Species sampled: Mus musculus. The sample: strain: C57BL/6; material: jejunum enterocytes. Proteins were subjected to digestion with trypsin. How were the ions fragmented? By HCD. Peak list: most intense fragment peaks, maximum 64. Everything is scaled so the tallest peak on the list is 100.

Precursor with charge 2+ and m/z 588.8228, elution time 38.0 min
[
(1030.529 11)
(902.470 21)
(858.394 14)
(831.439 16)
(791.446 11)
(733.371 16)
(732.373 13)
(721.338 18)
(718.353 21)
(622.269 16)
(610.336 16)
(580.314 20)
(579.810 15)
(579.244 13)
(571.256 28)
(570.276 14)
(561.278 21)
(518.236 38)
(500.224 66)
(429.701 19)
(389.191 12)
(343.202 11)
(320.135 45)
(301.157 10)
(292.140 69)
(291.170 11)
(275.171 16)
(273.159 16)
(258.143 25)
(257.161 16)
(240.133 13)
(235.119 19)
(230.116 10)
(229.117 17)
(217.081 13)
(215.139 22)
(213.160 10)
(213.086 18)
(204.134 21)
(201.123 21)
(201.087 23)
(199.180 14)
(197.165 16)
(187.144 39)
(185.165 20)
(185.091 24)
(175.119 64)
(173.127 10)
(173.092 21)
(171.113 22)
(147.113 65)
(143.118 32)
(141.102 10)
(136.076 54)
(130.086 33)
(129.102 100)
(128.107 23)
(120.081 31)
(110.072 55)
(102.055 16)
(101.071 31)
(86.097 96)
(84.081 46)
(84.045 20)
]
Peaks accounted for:
y1: 147.113
y2: 275.171
b5: 718.353
b6: 831.439
b7: 902.470
b8: 1030.529
y1-H2O: 129.102
y1-NH3: 130.086
y2-H2O: 257.161
y2-NH3: 258.143
p-H2O 2+: 579.810
p-NH3 2+: 580.314
immonium E-H2O: 84.045
immonium K-NH3: 84.081
immonium L/I: 86.097
immonium Q: 101.071
immonium E: 102.055
immonium Y: 136.076
Peptide call: (ac)-QRYEVLAQK (0.40)
Measured neutral mass: 1175.631 Da